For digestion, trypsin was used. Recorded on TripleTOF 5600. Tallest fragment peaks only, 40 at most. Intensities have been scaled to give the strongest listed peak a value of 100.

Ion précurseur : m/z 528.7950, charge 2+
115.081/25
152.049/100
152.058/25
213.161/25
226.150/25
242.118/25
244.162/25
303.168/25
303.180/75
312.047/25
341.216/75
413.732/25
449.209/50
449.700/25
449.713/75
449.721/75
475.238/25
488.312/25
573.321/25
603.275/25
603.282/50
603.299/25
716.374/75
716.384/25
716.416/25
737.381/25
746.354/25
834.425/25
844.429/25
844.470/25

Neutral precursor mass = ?
1055.575 Da; that is (m/z − 1.00728) times 2.

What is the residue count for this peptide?
Number of residues: 9.

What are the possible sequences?
VIQLQGDQR [0.98]

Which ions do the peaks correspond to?
- 303.180: y2
- 341.216: b3
- 716.374: y6
- 603.282: y5
- 213.161: b2
- 737.381: b7-NH3
- 844.429: y7